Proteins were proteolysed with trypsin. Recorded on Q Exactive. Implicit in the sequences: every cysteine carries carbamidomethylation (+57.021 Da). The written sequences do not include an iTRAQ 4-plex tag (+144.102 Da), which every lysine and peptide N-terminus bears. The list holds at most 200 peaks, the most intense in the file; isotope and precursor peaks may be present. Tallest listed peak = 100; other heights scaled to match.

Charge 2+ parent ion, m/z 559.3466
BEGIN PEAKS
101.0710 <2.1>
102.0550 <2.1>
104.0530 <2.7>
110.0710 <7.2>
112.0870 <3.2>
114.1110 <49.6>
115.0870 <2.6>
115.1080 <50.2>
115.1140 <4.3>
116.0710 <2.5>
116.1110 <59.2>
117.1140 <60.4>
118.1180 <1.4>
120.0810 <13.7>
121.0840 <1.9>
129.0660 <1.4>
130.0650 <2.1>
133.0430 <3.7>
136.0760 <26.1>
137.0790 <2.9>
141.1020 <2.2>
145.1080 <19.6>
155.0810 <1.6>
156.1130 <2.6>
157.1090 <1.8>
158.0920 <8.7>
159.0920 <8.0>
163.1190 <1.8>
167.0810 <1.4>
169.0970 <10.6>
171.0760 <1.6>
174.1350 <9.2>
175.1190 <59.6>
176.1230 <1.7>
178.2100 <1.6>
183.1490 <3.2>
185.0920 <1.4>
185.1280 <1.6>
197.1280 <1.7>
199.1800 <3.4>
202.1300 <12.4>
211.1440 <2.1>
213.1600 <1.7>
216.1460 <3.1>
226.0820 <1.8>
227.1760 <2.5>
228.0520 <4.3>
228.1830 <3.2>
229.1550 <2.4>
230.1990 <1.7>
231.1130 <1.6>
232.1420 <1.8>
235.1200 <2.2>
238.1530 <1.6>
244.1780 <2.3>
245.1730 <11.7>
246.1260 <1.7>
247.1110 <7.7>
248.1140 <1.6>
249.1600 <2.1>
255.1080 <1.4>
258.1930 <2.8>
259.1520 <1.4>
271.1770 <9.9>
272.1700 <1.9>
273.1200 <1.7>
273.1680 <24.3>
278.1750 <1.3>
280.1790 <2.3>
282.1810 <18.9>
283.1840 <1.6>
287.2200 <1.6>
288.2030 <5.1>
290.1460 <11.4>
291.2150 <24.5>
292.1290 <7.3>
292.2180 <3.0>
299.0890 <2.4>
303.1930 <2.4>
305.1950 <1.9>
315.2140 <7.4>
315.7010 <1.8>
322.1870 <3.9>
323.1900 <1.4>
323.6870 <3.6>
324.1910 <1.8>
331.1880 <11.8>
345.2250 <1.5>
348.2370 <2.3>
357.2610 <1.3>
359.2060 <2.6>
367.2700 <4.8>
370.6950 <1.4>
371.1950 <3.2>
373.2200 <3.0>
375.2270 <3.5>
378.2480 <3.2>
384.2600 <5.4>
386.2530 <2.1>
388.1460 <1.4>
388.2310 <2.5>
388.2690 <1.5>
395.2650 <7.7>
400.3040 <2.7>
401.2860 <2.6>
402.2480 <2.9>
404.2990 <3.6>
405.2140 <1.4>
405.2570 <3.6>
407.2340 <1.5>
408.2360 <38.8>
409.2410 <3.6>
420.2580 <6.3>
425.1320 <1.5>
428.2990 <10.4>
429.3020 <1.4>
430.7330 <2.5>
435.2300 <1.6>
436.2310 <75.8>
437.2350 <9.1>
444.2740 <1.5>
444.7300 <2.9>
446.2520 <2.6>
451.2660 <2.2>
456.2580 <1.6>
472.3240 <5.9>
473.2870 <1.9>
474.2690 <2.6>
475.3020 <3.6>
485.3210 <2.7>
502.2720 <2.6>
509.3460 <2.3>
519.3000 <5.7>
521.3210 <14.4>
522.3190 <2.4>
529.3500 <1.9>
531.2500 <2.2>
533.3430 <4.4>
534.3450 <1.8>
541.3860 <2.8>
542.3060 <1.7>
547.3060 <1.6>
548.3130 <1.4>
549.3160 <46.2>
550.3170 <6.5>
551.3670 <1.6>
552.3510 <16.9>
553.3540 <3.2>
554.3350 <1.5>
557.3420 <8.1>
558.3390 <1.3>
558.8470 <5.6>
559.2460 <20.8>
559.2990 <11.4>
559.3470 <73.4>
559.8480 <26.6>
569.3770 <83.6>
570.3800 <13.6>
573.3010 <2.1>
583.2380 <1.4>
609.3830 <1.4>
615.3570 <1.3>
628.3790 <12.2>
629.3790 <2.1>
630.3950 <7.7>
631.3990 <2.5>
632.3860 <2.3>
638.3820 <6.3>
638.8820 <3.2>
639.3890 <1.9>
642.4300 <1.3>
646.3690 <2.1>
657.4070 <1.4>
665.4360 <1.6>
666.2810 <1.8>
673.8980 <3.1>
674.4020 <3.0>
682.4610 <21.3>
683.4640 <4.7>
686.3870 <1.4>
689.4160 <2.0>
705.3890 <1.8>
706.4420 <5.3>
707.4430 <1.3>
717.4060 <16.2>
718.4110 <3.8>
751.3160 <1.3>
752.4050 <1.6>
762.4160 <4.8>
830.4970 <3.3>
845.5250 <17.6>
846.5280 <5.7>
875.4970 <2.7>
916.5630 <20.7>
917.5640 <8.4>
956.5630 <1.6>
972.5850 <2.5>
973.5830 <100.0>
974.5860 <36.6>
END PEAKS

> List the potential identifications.
- GAYIPALLR, almost certain

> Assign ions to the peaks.
* 112.0870 = imm. R-NH3
* 114.1110 = tag reporter
* 115.1080 = tag reporter
* 115.1140 = tag reporter
* 116.1110 = tag reporter
* 117.1140 = tag reporter
* 118.1180 = tag reporter isotope
* 136.0760 = imm. Y
* 137.0790 = imm. Y isotope
* 141.1020 = internal-PA-CO
* 145.1080 = whole tag
* 157.1090 = y1-H2O
* 158.0920 = y1-NH3
* 169.0970 = internal-PA
* 174.1350 = a1
* 175.1190 = y1
* 176.1230 = y1 isotope
* 183.1490 = internal-IP-CO
* 185.1280 = internal-AL
* 199.1800 = internal-LL-CO
* 202.1300 = b1
* 211.1440 = internal-IP
* 227.1760 = internal-LL
* 245.1730 = a2
* 271.1770 = y2-NH3
* 273.1680 = b2
* 282.1810 = internal-IPA
* 283.1840 = internal-IPA isotope
* 288.2030 = y2
* 384.2600 = y3-NH3
* 395.2650 = internal-IPAL
* 401.2860 = y3
* 408.2360 = a3
* 409.2410 = a3 isotope
* 436.2310 = b3
* 437.2350 = b3 isotope
* 472.3240 = y4
* 521.3210 = a4
* 549.3160 = b4
* 550.3170 = b4 isotope
* 552.3510 = y5-NH3
* 553.3540 = y5-NH3 isotope
* 559.3470 = precursor++
* 559.8480 = precursor++ isotope
* 569.3770 = y5
* 570.3800 = y5 isotope
* 646.3690 = b5
* 665.4360 = y6-NH3
* 682.4610 = y6
* 683.4640 = y6 isotope
* 717.4060 = b6
* 718.4110 = b6 isotope
* 830.4970 = b7
* 845.5250 = y7
* 846.5280 = y7 isotope
* 916.5630 = y8
* 917.5640 = y8 isotope

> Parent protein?
Dynein axonemal heavy chain 2 (Dnah2, P0C6F1), residues 200 to 208.

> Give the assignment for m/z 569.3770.
The ion y5 gives the peak at m/z 569.3770; it corresponds to the last 5 residues (PALLR), charge 1+.

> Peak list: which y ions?
y1, y2, y3, y4, y5, y6, y7 and y8.

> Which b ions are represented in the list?
b1, b2, b3, b4, b5, b6 and b7.